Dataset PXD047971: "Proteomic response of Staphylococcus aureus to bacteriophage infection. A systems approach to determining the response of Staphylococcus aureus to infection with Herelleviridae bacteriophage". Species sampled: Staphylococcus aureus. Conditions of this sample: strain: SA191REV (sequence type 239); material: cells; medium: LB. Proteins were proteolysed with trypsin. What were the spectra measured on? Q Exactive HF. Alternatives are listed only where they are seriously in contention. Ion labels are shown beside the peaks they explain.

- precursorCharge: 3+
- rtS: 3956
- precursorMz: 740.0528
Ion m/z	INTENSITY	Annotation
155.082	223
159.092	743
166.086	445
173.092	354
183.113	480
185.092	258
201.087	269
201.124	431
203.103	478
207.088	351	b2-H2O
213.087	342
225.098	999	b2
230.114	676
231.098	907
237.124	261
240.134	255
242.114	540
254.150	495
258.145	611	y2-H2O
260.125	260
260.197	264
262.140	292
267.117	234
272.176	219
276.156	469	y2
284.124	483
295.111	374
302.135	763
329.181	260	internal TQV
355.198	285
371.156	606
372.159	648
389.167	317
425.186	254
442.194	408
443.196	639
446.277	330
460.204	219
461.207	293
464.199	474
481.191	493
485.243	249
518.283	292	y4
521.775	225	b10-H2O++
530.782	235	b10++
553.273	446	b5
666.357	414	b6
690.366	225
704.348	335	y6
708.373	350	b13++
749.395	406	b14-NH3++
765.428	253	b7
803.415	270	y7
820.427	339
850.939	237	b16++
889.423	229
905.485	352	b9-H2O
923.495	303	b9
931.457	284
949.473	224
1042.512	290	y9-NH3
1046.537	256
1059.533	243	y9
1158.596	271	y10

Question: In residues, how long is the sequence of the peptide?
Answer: The peptide is 20 residues long.

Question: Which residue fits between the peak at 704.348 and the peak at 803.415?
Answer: Measured gap 99.067 versus residue mass 99.068: a match to valine (V).

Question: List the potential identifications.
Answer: HSTQVIVGTHVQQVADEIEK
Reliability: secure
Also possible: -

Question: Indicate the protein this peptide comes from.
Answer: N-acetylglucosamine-specific PTS transporter subunit IIBC (nagE, A0AAW4Y8Z6), residues 467 to 486; number of other genes with the same peptide: 6.

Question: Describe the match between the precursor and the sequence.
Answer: Theoretical m/z = 740.0536, thus error = -1.1 ppm.